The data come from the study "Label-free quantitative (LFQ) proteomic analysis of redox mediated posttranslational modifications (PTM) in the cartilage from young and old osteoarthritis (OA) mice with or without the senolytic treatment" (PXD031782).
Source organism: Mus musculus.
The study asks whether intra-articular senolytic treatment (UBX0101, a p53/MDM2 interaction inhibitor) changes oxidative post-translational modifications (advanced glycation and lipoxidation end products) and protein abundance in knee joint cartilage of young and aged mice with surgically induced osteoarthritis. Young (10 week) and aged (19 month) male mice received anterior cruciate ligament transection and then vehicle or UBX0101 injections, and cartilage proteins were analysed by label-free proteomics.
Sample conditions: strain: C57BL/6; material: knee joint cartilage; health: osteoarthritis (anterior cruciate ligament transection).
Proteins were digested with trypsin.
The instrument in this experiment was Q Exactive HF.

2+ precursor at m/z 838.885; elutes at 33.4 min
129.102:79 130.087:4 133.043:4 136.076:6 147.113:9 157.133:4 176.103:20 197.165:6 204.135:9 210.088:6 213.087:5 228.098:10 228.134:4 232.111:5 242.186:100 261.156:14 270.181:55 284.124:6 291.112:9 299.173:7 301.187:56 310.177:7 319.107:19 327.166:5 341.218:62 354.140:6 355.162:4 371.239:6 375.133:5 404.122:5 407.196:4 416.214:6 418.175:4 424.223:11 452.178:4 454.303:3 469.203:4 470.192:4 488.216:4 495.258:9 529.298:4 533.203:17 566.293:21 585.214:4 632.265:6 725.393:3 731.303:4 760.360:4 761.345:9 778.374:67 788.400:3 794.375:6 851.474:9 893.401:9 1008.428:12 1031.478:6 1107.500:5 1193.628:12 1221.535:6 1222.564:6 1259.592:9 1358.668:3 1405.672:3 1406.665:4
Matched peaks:
147.113 y1
204.135 y2
301.187 y3
416.214 y4
529.298 y5
788.400 y7
1031.478 y9
1259.592 y11
1358.668 y12
319.107 b2
418.175 b3
533.203 b4
129.102 y1-H2O
130.087 y1-NH3
291.112 a2
133.043 C(cam) immonium
Matches: {"(+57.02)-TC(+57.02)VDINEC(+57.02)VLDPGK": "highly likely"}
PTMs: carbamidomethylation on the N-terminus, carbamidomethylation on C2 and carbamidomethylation on C8
Formula: C68H113N19O26S2
Matched intensity: 29%
Bond coverage: 10 of 13
Protein: Fibrillin-1 (Fbn1, Q61554)
Location: 1972-1985
Species: Mus musculus
Precursor neutral mass: 1675.755 Da
Residues the ladder does not order: T1-C2, N6-E7, C8-V9